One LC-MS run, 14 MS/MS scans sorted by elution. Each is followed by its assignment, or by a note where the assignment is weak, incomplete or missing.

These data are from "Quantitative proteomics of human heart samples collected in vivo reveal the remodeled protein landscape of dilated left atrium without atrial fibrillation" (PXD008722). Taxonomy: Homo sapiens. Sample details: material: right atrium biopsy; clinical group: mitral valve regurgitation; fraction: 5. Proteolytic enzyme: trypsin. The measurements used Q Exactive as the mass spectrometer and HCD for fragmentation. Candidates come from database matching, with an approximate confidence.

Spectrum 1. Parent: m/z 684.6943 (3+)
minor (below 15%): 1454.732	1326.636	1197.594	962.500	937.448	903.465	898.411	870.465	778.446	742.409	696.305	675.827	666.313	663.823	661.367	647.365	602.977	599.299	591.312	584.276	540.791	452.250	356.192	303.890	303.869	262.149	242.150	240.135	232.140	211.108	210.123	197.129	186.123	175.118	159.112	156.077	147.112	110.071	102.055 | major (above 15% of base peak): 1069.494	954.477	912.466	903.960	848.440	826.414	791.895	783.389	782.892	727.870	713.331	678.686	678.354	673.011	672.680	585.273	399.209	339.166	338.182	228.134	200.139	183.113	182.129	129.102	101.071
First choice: QVQIQKEKDQLQGEHSR picked at isotope +1
Confidence in the match: 99%
Ion assignments: 101.071: a1, 102.055: immonium E, 110.071: immonium H, 175.118: y1, 200.139: a2, 210.123: b2-H2O, 211.108: b2-NH3, 228.134: b2, 242.150: int(QI), 262.149: y2, 338.182: b3-H2O, 339.166: b3-NH3, 356.192: b3, 399.209: y3, 452.250: b4-NH3, 540.791: b9-NH3++, 585.273: y5, 599.299: y10++, 663.823: y11++, 678.354: prec-H2O+++, 678.686: prec-NH3+++, 696.305: y6-NH3, 713.331: y6, 727.870: y12++, 782.892: y13-H2O++, 783.389: y13-NH3++, 791.895: y13++, 826.414: y7, 848.440: y14++, 903.465: y15-H2O++, 903.960: y15-NH3++, 912.466: y15++, 937.448: y8-NH3, 954.477: y8, 1069.494: y9, 1197.594: y10, 1326.636: y11, 1454.732: y12

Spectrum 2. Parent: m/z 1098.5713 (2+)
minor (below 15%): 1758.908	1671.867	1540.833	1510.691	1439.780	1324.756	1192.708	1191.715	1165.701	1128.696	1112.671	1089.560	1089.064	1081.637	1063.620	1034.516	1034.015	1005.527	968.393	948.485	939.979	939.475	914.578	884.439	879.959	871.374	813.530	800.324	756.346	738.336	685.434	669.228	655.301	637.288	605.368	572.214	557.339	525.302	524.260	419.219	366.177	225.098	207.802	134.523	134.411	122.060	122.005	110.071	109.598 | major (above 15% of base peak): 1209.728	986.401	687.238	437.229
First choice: WLHSMTDDPPTTKPLTARK picked at isotope +1
Confidence in the match: 99%
Ion assignments: 110.071: immonium H, 225.098: int(HS), 419.219: b3-H2O, 437.229: b3, 524.260: b4, 525.302: int(PPTTK), 605.368: y11++, 637.288: b5-H2O, 655.301: b5, 685.434: y6, 738.336: b6-H2O, 756.346: b6, 813.530: y7, 871.374: b7, 879.959: y16++, 914.578: y8, 939.475: y17-H2O++, 939.979: y17-NH3++, 948.485: y17++, 968.393: b8-H2O, 986.401: b8, 1089.064: prec-H2O++, 1089.560: prec-NH3++, 1112.671: y10, 1191.715: y11-H2O, 1192.708: y11-NH3, 1209.728: y11, 1324.756: y12, 1439.780: y13, 1510.691: b13, 1540.833: y14, 1671.867: y15, 1758.908: y16

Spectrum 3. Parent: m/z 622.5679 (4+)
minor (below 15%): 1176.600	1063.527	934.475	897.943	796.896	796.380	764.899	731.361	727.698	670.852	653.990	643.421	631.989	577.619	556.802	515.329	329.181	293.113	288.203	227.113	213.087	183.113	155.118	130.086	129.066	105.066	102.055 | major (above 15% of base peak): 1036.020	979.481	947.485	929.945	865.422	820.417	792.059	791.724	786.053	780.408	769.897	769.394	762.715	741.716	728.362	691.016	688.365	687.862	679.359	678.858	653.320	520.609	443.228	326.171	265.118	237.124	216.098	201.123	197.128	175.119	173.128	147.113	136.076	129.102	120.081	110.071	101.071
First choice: LSSQLVEHC[Carbamidomethyl]QKLEEQM[Oxidation]NKLR picked at isotope +1
Confidence in the match: 99%
Ion assignments: 101.071: immonium Q, 102.055: immonium E, 110.071: immonium H, 173.128: a2, 175.119: y1, 183.113: b2-H2O, 201.123: b2, 288.203: y2, 329.181: int(SQL), 653.320: y15+++, 691.016: y16+++, 762.715: y18+++, 764.899: y12-CH4SO++, 791.724: y19+++, 792.059: y19+++ isotope, 796.896: y12++, 865.422: y13++, 897.943: y14-CH4SO++, 929.945: y14++, 934.475: y7, 947.485: y15-CH4SO++, 979.481: y15++, 1036.020: y16++, 1063.527: y8, 1176.600: y9

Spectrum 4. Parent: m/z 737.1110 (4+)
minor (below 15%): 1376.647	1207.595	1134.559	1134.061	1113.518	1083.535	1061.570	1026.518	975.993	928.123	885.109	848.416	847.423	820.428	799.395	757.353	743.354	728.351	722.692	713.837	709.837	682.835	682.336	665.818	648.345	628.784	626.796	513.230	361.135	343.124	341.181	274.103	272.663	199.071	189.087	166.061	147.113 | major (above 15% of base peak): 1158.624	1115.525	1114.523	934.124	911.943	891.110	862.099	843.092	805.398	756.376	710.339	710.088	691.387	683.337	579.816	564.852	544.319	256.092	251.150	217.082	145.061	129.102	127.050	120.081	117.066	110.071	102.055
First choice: GSESGIFTNTKESSSHHPGIAEFPSRGK picked at isotope +1
Confidence in the match: 99%
Ion assignments: 102.055: immonium E, 110.071: immonium H, 117.066: a2, 120.081: immonium F, 127.050: b2-H2O, 129.102: y1-H2O, 145.061: b2, 147.113: y1, 189.087: int(SE-CO), 199.071: int(SE-H2O), 217.082: int(SE), 256.092: b3-H2O, 272.663: y5++, 274.103: b3, 343.124: b4-H2O, 361.135: b4, 513.230: b6-H2O, 544.319: y5, 579.816: y11++, 648.345: y12++, 691.387: y6, 722.692: y20+++, 756.376: y21+++, 805.398: y22+++, 820.428: y7, 843.092: y23+++, 847.423: y16++, 862.099: y24+++, 891.110: y25+++, 911.943: y17++, 934.124: y26+++, 975.993: y18++, 1026.518: y19++, 1061.570: y10, 1083.535: y20++, 1134.061: y21++, 1134.559: y21++ isotope, 1158.624: y11, 1207.595: y22++

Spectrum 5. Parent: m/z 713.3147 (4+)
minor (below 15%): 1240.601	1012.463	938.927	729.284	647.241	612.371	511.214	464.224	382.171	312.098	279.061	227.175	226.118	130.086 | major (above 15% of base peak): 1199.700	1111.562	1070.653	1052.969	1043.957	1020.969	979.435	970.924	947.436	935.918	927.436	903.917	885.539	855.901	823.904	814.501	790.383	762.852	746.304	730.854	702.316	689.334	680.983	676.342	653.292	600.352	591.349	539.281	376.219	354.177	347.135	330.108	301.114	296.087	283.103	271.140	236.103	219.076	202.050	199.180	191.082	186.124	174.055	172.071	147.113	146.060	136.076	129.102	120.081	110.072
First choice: W[Dioxidation]QEGNVFSC[Carbamidomethyl]SVM[Oxidation]HEALHNHYTQK
Confidence in the match: 90%
Ion assignments: 110.072: immonium H, 120.081: immonium F, 129.102: y1-H2O, 130.086: y1-NH3, 136.076: immonium Y, 147.113: y1, 172.071: int(GN), 191.082: a1, 226.118: y5+++, 271.140: int(GNV), 283.103: int(EGN-H2O), 301.114: int(EGN), 330.108: b2-NH3, 347.135: b2, 376.219: y3, 464.224: y7++, 539.281: y4, 647.241: b5, 653.292: y16+++, 676.342: y5, 689.334: y11++, 702.316: y17+++, 729.284: b6-NH3, 730.854: y12-CH4SO++, 746.304: b6, 762.852: y12++, 790.383: y6, 823.904: y14-CH4SO++, 855.901: y14++, 903.917: y15-CH4SO++, 927.436: y7, 935.918: y15++, 947.436: y16-CH4SO++, 970.924: y16-NH3++, 979.435: y16++, 1020.969: y17-CH4SO++, 1043.957: y17-H2O++, 1052.969: y17++, 1111.562: y9, 1240.601: y10

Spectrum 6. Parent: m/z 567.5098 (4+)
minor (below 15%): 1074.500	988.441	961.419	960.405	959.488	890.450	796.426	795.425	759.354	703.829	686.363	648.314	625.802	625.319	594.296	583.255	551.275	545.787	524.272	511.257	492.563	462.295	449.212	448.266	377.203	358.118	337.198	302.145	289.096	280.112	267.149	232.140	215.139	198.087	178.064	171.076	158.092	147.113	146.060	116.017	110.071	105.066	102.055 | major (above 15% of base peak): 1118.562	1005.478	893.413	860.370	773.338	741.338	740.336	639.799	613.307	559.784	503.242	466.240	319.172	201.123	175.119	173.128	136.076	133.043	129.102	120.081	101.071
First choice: SLKHFNYDIC[Carbamidomethyl]QSC[Carbamidomethyl]FFSGR picked at isotope +1
Confidence in the match: 99%
Ion assignments: 101.071: immonium Q, 110.071: immonium H, 120.081: immonium F, 133.043: immonium C(cam), 136.076: immonium Y, 158.092: y1-NH3, 173.128: a2, 175.119: y1, 201.123: b2, 232.140: y2, 289.096: int(C[Carbamidomethyl]Q), 302.145: y3-NH3, 319.172: y3, 448.266: b4-H2O, 449.212: y4-NH3, 466.240: y4, 503.242: b8++, 551.275: b9-NH3++, 559.784: b9++, 613.307: y5, 639.799: b10++, 703.829: b11++, 773.338: y6, 860.370: y7, 890.450: b7, 960.405: y15-H2O++, 1005.478: b8, 1118.562: b9

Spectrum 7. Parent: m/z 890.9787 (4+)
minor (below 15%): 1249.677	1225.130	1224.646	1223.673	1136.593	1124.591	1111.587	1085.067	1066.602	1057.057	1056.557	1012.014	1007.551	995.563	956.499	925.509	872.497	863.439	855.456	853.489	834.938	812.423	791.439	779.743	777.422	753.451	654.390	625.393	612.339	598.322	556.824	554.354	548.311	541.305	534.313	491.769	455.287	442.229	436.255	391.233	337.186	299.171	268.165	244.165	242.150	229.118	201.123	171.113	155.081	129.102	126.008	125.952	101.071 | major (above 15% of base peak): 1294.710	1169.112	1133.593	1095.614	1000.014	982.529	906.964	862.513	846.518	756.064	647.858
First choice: VEGGVKGGQIGLQAPGLSVSGPQGHLESGSGKVTFPK picked at isotope +1
Confidence in the match: 99%
Ion assignments: 101.071: immonium Q, 129.102: y1-H2O, 155.081: int(PG), 171.113: int(IG), 201.123: a2, 229.118: b2, 242.150: int(QI), 244.165: y2, 268.165: int(PGL), 299.171: int(GQI), 391.233: y3, 442.229: b5, 491.769: b11++, 548.311: b12++, 612.339: b13++, 647.858: b14++, 756.064: y23+++, 779.743: y24+++, 812.423: b9, 834.938: y16++, 906.964: y18++, 925.509: b10, 956.499: y19++, 982.529: b11, 1000.014: y20++, 1007.551: y10, 1056.557: y21++, 1057.057: y21++ isotope, 1085.067: y22++, 1095.614: b12, 1124.591: y23-H2O++, 1133.593: y23++, 1136.593: y11, 1169.112: y24++, 1223.673: b13, 1249.677: y12, 1294.710: b14

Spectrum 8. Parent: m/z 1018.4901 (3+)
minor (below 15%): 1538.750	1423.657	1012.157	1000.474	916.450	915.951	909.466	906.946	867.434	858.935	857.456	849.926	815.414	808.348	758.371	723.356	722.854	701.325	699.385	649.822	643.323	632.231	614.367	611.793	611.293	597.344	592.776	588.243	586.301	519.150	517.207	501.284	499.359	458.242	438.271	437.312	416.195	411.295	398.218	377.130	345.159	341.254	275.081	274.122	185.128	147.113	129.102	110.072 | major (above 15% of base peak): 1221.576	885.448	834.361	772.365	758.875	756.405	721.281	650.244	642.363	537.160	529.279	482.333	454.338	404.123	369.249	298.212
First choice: DMASFHERPIIFALSN[Deamidated]PTSKAEC[Carbamidomethyl]TAEK picked at isotope +2
Confidence in the match: 75%
Other contenders: something unlisted 25%
Ion assignments: 110.072: immonium H, 129.102: y1-H2O, 147.113: y1, 592.776: b10++, 611.293: y11++, 611.793: y11++ isotope, 722.854: b12++, 723.356: b12++ isotope, 758.371: b13++, 758.875: b13++ isotope, 808.348: y7, 849.926: b15-NH3++, 906.946: b16-H2O++, 915.951: b16++, 916.450: b16++ isotope, 1012.157: prec-NH3+++, 1221.576: y11, 1423.657: y13

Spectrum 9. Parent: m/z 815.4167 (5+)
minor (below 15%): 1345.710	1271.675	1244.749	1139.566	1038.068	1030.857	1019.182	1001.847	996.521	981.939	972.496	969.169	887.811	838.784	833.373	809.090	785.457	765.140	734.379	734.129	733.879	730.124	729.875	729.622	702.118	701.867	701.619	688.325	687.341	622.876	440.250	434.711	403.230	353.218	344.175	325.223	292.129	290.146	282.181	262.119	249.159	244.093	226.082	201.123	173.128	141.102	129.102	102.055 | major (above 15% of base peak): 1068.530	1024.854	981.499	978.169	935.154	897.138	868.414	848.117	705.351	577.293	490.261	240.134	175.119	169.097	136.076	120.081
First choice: APALSPTRPPKKPLDYVQDHSSGVFNEASLYQSSIDR picked at isotope +2
Confidence in the match: 50%
Other contenders: APALSPTRPPKKPLDYVQDHSSGVFN[Deamidated]EASLYQSSIDR picked at isotope +1 45%
Ion assignments (best match): 102.055: immonium E, 120.081: immonium F, 136.076: immonium Y, 141.102: a2, 169.097: b2, 173.128: int(LS-CO), 175.119: y1, 201.123: int(LS), 240.134: b3, 244.093: int(QD), 262.119: int(FN), 282.181: int(PAL), 290.146: y2, 292.129: int(YQ), 325.223: a4, 344.175: y6-H2O++, 353.218: b4, 403.230: y3, 434.711: y7++, 440.250: b5, 490.261: y4, 577.293: y5, 622.876: b12++, 687.341: y6-H2O, 688.325: y6-NH3, 705.351: y6, 785.457: b15++, 848.117: b24+++, 868.414: y7, 897.138: b25+++, 935.154: b26+++, 978.169: b27+++, 981.499: y8, 1001.847: b28+++, 1030.857: b29+++, 1038.068: b19++, 1068.530: y9, 1139.566: y10, 1244.749: b12, 1271.675: b24++

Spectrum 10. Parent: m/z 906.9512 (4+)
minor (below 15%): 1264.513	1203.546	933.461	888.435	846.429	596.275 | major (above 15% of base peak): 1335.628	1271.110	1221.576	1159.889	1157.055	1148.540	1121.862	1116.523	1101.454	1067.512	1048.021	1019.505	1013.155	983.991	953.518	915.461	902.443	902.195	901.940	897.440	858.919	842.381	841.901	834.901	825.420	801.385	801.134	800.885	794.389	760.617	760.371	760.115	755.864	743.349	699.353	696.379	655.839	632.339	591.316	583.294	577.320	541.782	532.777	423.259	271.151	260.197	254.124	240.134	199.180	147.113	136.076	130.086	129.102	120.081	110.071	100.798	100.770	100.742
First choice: NRPGSALEKEVESMGAHLNAYSTREHTAYYIK picked at isotope +2
Confidence in the match: 99%
Ion assignments: 110.071: immonium H, 129.102: y1-H2O, 130.086: y1-NH3, 136.076: immonium Y, 147.113: y1, 254.124: b2-NH3, 260.197: y2, 271.151: b2, 423.259: y3, 532.777: b10-H2O++, 541.782: b10++, 583.294: b6, 591.316: b11++, 655.839: b12++, 696.379: b7, 699.353: b13++, 755.864: b14-H2O++, 825.420: b8, 858.919: y14++, 888.435: b17-H2O++, 897.440: b17++, 901.940: prec-H2O++++, 902.195: prec-NH3++++, 902.443: prec-NH3++++ isotope, 915.461: y15++, 933.461: y24+++, 953.518: b9, 983.991: y16++, 1013.155: b28+++, 1019.505: y17++, 1048.021: y18++, 1067.512: b29+++, 1121.862: b30+++, 1148.540: y20-NH3++, 1157.055: y20++, 1221.576: y21++, 1271.110: y22++, 1335.628: y23++

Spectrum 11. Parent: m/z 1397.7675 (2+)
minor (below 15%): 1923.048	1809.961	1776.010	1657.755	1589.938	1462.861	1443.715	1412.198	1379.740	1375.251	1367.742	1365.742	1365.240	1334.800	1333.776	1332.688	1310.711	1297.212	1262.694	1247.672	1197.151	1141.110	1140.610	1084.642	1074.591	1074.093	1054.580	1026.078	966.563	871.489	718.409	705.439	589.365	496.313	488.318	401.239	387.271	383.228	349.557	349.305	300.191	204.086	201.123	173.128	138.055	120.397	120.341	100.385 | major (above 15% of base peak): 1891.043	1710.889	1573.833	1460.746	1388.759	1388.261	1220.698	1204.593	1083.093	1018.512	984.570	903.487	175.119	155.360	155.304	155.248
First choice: SIVTLDGGKLVHLQKWDGQETTLVR picked at isotope +1
Confidence in the match: 99%
Ion assignments: 173.128: a2, 175.119: y1, 201.123: b2, 300.191: b3, 383.228: b4-H2O, 387.271: y3, 401.239: b4, 488.318: y4, 496.313: b5-H2O, 589.365: y5, 718.409: y6, 871.489: b9, 903.487: y8, 966.563: b10-H2O, 984.570: b10, 1018.512: y9, 1026.078: y17++, 1054.580: y18++, 1074.093: y19-H2O++, 1074.591: y19-H2O++ isotope, 1083.093: y19++, 1140.610: y20++, 1141.110: y20++ isotope, 1197.151: y21++, 1204.593: y10, 1220.698: b12, 1247.672: y22++, 1297.212: y23++, 1332.688: y11, 1333.776: b13, 1388.261: prec-H2O++, 1388.759: prec-NH3++, 1443.715: y12-NH3, 1460.746: y12, 1573.833: y13, 1589.938: b15, 1710.889: y14, 1776.010: b16, 1809.961: y15, 1891.043: b17, 1923.048: y16

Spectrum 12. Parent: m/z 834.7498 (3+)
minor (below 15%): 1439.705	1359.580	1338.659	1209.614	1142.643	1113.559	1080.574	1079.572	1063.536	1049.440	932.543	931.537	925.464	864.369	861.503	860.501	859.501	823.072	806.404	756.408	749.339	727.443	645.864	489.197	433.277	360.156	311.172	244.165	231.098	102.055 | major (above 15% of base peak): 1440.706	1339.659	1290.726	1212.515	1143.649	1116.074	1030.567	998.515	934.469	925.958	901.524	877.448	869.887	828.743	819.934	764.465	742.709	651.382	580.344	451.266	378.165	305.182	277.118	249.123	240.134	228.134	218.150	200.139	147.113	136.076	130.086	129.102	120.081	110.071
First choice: FETEKNN[Deamidated]GAGYFLEHLAFKGTK
Confidence in the match: 99%
Ion assignments: 102.055: immonium E, 110.071: immonium H, 120.081: immonium F, 129.102: y1-H2O, 130.086: y1-NH3, 136.076: immonium Y, 147.113: y1, 231.098: int(ET), 249.123: a2, 277.118: b2, 305.182: y3, 360.156: b3-H2O, 378.165: b3, 433.277: y4, 451.266: y8++, 489.197: b4-H2O, 580.344: y5, 645.864: y11++, 651.382: y6, 742.709: y20+++, 749.339: b6, 764.465: y7, 819.934: y15++, 828.743: prec-H2O+++, 864.369: b7, 869.887: b15++, 877.448: y16++, 901.524: y8, 925.464: y17-H2O++, 925.958: y17-NH3++, 934.469: y17++, 998.515: y18++, 1030.567: y9, 1113.559: y20++, 1143.649: y10, 1212.515: b11, 1290.726: y11, 1359.580: b12

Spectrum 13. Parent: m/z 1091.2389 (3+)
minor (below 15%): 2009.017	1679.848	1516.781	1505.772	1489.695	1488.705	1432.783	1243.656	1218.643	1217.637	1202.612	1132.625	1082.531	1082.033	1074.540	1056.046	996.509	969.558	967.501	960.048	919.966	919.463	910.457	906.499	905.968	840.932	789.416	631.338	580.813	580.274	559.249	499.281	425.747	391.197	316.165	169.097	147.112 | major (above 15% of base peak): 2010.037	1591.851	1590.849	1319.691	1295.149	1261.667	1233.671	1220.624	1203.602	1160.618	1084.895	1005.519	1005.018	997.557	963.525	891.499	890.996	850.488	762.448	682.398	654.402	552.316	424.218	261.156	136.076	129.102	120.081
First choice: IRAGGAGVPAFYTPTGYGTLVQEGGSPIKYNK picked at isotope +2
Confidence in the match: 99%
Ion assignments: 120.081: immonium F, 129.102: y1-H2O, 136.076: immonium Y, 147.112: y1, 169.097: int(PA), 261.156: y2, 316.165: int(PAF), 424.218: y3, 425.747: b10++, 499.281: b11++, 552.316: y4, 580.274: int(PAFYT), 580.813: b12++, 631.338: b13++, 654.402: a8, 682.398: b8, 762.448: y6, 850.488: b10, 905.968: y17++, 906.499: y8, 910.457: b19-H2O++, 919.463: b19++, 919.966: b19++ isotope, 963.525: y9, 967.501: b20-NH3++, 969.558: a11, 996.509: y19-NH3++, 997.557: b11, 1005.018: y19++, 1005.519: y19++ isotope, 1084.895: prec-NH3+++, 1132.625: a12, 1160.618: b12, 1202.612: y11-H2O, 1203.602: y11-NH3, 1220.624: y11, 1233.671: a13, 1243.656: b13-H2O, 1261.667: b13, 1319.691: y12, 1432.783: y13, 1516.781: b16, 1590.849: y15, 1591.851: y15 isotope, 1679.848: b17, 2009.017: y19, 2010.037: y19 isotope

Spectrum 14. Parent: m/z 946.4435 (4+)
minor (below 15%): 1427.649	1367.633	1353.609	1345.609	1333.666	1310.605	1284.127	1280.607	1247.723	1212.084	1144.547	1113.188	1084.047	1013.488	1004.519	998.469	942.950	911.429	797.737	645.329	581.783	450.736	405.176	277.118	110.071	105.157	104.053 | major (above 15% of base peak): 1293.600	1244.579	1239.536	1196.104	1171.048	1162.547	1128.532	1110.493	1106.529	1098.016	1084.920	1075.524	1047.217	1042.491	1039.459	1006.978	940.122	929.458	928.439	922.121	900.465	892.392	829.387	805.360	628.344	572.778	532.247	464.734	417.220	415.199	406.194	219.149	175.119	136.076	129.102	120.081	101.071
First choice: QAQRGSSNVFSMFEQAQIQEFKEAFSC[Carbamidomethyl]IDQNR picked at isotope +2
Confidence in the match: 99%
Ion assignments: 101.071: a1, 104.053: immonium M, 120.081: immonium F, 175.119: y1, 277.118: int(FE), 405.176: int(FEQ), 406.194: b8-H2O++, 415.199: b8++, 417.220: y3, 464.734: b9++, 532.247: y4, 572.778: b11-H2O++, 581.783: b11++, 645.329: y5, 805.360: y6, 829.387: b8, 892.392: y7, 911.429: b9-NH3, 942.950: y15++, 998.469: y16-NH3++, 1006.978: y16++, 1039.459: y8, 1042.491: y17++, 1075.524: b10, 1098.016: y18-NH3++, 1106.529: y18++, 1110.493: y9, 1144.547: b11-H2O, 1162.547: b11, 1171.048: y19++, 1239.536: y10, 1244.579: y20++, 1293.600: b12, 1353.609: y22++, 1367.633: y11